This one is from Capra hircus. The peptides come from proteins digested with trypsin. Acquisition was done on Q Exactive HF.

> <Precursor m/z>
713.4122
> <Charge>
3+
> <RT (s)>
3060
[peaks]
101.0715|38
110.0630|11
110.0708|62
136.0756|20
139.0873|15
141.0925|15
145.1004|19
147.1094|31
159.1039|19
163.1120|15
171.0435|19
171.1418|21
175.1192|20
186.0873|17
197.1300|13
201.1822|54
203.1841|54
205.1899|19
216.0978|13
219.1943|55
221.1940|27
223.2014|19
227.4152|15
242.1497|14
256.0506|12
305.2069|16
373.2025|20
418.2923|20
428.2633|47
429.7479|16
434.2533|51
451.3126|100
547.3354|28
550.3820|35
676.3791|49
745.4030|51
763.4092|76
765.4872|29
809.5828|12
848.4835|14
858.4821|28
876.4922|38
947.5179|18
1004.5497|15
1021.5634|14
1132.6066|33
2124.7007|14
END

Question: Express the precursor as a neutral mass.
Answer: Result 2137.215 Da; calc: (m/z − 1.00728) × 3.

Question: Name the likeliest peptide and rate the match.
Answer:
#1 (+304.21)-ELESLAGQLQSQVK(+304.21) | confident

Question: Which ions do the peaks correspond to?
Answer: 101.07 [immonium Q], 186.09 [int GQ], 216.10 [int QS], 242.15 [int QL], 434.25 [b1+], 451.31 [y1+], 547.34 [b2+], 550.38 [y2+], 676.38 [b3+], 745.40 [b4-H2O+], 763.41 [b4+], 858.48 [b5-H2O+], 876.49 [b5+], 1004.55 [b7+], 1132.61 [b8+]

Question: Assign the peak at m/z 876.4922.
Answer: Assignment for m/z 876.4922: b5+, i.e. the first 5 residues (ELESL), charge 1+.

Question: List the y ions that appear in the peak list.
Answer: y1 and y2.